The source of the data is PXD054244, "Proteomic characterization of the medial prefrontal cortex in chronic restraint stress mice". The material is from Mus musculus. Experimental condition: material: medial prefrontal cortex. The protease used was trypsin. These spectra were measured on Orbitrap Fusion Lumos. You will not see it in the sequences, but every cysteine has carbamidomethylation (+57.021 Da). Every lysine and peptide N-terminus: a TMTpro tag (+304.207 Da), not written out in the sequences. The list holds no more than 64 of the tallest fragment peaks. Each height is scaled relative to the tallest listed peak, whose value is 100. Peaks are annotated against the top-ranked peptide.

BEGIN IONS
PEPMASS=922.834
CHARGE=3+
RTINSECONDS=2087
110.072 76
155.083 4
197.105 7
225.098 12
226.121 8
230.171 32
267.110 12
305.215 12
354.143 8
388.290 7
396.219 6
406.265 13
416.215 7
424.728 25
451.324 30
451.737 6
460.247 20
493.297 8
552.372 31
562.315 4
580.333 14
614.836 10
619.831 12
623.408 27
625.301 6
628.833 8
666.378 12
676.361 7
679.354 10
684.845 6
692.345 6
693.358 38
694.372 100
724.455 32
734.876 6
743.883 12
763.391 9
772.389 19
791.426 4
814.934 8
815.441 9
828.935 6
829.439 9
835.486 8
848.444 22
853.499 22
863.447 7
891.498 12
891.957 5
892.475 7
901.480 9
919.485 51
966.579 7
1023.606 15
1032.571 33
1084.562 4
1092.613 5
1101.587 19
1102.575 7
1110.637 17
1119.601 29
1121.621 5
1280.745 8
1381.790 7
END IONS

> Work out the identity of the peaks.
110.072: immonium H; 155.083: int. PG; 197.105: int. SH-CO; 225.098: int. SH; 226.121: int. PGA; 267.110: int. HE; 305.215: whole tag; 354.143: int. SHE; 406.265: b1; 451.324: y1; 493.297: b2; 552.372: y2; 562.315: b3-H2O; 580.333: b3; 619.831: b10-H2O++; 623.408: y3; 628.833: b10++; 666.378: a4; 676.361: b4-H2O; 684.845: b11-NH3++; 693.358: b11++; 694.372: b4; 724.455: y4; 734.876: b12-H2O++; 743.883: b12++; 763.391: b13-H2O++; 772.389: b13++; 791.426: b5; 815.441: y13-H2O++; 828.935: b14++; 829.439: b14++ M+1; 835.486: y5-H2O; 848.444: b6; 853.499: y5; 863.447: b15-H2O++; 891.957: b16-H2O++; 901.480: b7-H2O; 919.485: b7; 966.579: y6; 1023.606: y7; 1032.571: b8; 1101.587: b9-H2O; 1102.575: b9-NH3; 1110.637: y8; 1119.601: b9; 1280.745: y10; 1381.790: y11

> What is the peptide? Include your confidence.
TSSNPGALSHETGLSGLETATK [99%]

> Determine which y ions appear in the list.
y1, y2, y3, y4, y5, y6, y7, y8, y10 and y11.

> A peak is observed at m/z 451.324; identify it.
m/z 451.324 is y1: the last residue (K), charge 1+.

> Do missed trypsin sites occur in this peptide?
Zero missed sites.